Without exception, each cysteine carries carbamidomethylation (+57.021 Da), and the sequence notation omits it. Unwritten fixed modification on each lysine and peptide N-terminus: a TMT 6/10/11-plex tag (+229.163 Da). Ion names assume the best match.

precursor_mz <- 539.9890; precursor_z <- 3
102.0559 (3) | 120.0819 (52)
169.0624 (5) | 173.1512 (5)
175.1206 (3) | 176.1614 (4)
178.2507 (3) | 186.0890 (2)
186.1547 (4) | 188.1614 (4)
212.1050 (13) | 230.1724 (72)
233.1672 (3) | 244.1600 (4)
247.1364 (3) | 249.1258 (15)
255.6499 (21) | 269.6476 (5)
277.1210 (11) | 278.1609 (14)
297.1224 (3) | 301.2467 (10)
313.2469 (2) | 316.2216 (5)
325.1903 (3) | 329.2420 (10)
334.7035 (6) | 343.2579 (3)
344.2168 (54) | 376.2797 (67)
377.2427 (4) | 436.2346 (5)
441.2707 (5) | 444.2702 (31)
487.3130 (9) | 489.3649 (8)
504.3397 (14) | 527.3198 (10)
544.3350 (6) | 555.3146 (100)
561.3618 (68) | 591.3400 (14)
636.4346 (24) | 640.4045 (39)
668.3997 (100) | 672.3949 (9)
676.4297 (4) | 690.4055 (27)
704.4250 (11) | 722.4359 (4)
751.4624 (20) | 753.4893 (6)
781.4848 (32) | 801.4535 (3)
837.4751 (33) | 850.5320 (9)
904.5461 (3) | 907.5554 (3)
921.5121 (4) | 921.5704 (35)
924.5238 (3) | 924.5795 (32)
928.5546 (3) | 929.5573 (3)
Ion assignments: 376.2797 y1+ +K; 504.3397 y2+ +Q; 561.3618 y3+ +G; 690.4055 y4+ +E; 837.4751 y5+ +F; 344.2168 b1+ +N; 441.2707 b2+ +P; 555.3146 b3+ +N; 668.3997 b4+ +L; 781.4848 b5+ +I; 928.5546 b6+ +F; 487.3130 y2-NH3+; 244.1600 y2-NH3++; 544.3350 y3-NH3+; 672.3949 y4-H2O+; 316.2216 a1+; 527.3198 a3+; 640.4045 a4+; 753.4893 a5+; 186.0890 GQ internal; 212.1050 PN internal; 249.1258 FE-CO internal; 277.1210 FE internal; 325.1903 PNL internal; 102.0559 immonium E; 120.0819 immonium F; 230.1724 intact tag
Top candidate: NPNLIFEGQK
Probability: 99%
Modifications: only the fixed ones | Calculated mass: 1616.9292 Da | Matched intensity: 70% | Bonds covered: 9 of 9 | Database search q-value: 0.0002 | Observed mass: 1616.945 Da

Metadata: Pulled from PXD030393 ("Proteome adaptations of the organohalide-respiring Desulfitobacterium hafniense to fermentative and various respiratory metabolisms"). The sample comes from Desulfitobacterium hafniense DCB-2. Sample conditions: strain: DCB-2; material: cells; extract: OFF-Gel peptide fraction; fraction: 07. Digest: trypsin. Acquisition details: instrument Orbitrap Fusion Lumos, fragmentation HCD.